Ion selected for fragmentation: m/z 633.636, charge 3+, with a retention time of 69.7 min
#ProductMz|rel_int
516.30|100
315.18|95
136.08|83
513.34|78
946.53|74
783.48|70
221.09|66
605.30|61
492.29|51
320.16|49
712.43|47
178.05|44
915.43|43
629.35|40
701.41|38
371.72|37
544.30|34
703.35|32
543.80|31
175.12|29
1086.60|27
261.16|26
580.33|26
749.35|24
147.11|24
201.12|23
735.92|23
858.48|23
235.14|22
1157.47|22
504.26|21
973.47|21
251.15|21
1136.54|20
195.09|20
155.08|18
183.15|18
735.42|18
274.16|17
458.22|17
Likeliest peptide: HGIAIHIFAC(+57.02)NASMDNK (90%)
Elemental formula: C81H127N25O24S2
Calculated mass: 1897.8927 Da
Bond coverage: 6 of 16
Order not fixed by the main ion series: H1-G2, I3-I5, F8-D15
Fragment assignments: 147.11 = y1, 195.09 = b2, 261.16 = y2, 315.18 = b6^2+, 371.72 = b7^2+, 492.29 = b5, 629.35 = b6, 1157.47 = y10

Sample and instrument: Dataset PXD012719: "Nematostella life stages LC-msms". The origin of the sample is Nematostella vectensis. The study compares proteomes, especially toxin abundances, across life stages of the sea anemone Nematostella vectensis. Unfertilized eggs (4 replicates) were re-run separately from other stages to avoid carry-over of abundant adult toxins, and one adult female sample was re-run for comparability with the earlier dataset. The protein sample was treated with trypsin for digestion. Mass spectrometer Q Exactive, fragmentation HCD.